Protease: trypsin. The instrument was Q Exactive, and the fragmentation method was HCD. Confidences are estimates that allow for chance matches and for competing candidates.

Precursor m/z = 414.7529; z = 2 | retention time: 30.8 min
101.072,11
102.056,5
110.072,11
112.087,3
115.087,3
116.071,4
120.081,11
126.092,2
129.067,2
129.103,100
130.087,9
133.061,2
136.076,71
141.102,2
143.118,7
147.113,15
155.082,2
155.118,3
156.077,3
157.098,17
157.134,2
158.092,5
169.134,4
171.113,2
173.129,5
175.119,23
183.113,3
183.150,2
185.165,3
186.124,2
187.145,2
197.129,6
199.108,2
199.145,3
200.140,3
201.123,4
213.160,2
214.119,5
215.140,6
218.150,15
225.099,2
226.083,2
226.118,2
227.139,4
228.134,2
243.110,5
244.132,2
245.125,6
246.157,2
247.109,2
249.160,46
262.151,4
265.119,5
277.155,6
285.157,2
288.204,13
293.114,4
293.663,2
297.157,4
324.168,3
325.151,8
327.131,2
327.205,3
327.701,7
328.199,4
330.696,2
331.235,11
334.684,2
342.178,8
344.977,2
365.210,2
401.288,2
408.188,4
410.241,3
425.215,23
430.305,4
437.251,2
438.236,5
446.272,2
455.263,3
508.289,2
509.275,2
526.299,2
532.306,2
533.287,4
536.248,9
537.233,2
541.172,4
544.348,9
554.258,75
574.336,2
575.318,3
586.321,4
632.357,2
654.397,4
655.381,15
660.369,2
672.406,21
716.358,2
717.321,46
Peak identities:
147.11 y1 +K
218.15 y2 +A
331.24 y3 +L
430.31 y4 +V
544.35 y5 +N
672.41 y6 +Q
157.10 b2 +GV
285.16 b3 +Q
130.09 y1-NH3
200.14 y2-H2O
201.12 y2-NH3
655.38 y6-NH3
129.10 a2
327.21 int(NVL)
342.18 int(VQN)
455.26 int(QNVL)
101.07 immonium Q
Matches:
* GVQNVLAK (0.99)
PTMs: none | Calculated mass: 827.4865 Da | Precursor error: +5.7 ppm | Bond coverage: 6 of 7 | Neutral mass: 827.491 Da